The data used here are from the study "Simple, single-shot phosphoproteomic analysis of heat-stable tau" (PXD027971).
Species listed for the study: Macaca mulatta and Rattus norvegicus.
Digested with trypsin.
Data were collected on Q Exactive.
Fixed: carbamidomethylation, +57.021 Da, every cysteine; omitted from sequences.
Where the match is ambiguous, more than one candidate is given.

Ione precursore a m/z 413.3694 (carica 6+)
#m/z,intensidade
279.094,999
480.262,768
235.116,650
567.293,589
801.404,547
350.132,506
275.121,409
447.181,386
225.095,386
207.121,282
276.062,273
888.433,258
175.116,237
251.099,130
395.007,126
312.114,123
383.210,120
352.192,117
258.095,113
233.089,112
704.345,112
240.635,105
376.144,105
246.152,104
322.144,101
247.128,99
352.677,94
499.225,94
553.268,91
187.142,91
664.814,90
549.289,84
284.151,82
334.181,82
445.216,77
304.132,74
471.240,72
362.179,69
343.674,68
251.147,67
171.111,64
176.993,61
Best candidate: YDAPPPTLHHHSPHSPHSPHAR (firm, 99%)
Formula: C110H155N37O30
Intensity explained: 84%
Backbone bonds with an ion: 11 of 21
Protein: SH3 and multiple ankyrin repeat domains protein 1 (Shank1, Q9WV48)
Location: 1389-1410
Species: Rattus norvegicus
Observed mass: 2474.173 Da
Order taken from the database: Y1-D2, P5-H14
Fragment annotation:
y1	175.116
y2	246.152
y3	383.210
y4	480.262
y4 2+	240.635
y5	567.293
y5 2+	284.151
y6	704.345
y6 2+	352.677
y7	801.404
y8	888.433
b2	279.094
b3	350.132
b4	447.181
y5-H2O	549.289
y6-H2O 2+	343.674
y10-NH3 2+	553.268
y12-H2O 2+	664.814
a2	251.099
internal PH-CO	207.121
internal HS	225.095
internal PH	235.116
internal HH-CO	247.128
internal LH	251.147
internal HH	275.121
internal HSP	322.144
internal TLH-H2O	334.181
internal TLH	352.192